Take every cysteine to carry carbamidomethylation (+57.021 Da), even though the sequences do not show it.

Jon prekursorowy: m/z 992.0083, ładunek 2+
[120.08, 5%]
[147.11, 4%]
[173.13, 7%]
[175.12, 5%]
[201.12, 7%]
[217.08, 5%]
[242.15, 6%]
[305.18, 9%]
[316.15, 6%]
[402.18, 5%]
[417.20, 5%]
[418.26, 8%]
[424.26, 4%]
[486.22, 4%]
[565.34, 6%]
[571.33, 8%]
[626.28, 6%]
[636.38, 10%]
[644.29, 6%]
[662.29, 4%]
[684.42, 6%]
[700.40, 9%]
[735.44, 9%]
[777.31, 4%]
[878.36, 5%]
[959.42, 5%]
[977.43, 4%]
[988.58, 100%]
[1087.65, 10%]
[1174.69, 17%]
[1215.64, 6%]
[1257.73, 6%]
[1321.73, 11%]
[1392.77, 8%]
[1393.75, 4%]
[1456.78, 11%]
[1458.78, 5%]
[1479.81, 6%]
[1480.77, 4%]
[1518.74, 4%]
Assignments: 147.11 -> y1 +K | 305.18 -> y3 +SA | 418.26 -> y4 +I | 565.34 -> y5 +F | 636.38 -> y6 +A | 735.44 -> y7 +V | 988.58 -> y10 +PGV | 1087.65 -> y11 +V | 1174.69 -> y12 +S | 1321.73 -> y13 +M(ox) | 1392.77 -> y14 +A | 1479.81 -> y15 +S | 201.12 -> b2 +SI | 316.15 -> b3 +D | 417.20 -> b4 +T | 662.29 -> b7 +SSA | 1257.73 -> y13-CH4SO | 486.22 -> b5-H2O | 644.29 -> b7-H2O | 878.36 -> b9-H2O | 977.43 -> b10-H2O | 173.13 -> a2 | 217.08 -> int(DT) | 424.26 -> int(PGVVA) | 571.33 -> int(PGVVAF) | 120.08 -> F immonium
Peptide call: SIDTSSAM(ox)SVPGVVAFISAK
P(correct): 0.99
Mods: oxidation on M8
Elemental formula: C86H143N21O30S
Calculated monoisotopic mass: 1982.0030 Da
Mass error: -0.5 ppm
Matched intensity: 77%
Neutral mass: 1982.002 Da

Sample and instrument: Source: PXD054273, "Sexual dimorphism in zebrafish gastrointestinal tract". The biological source of the sample is Danio rerio. Sample details: material: gastrointestinal tract. Proteins were proteolysed with trypsin. The peptide ions were fragmented by HCD; the mass spectrometer was Q Exactive HF.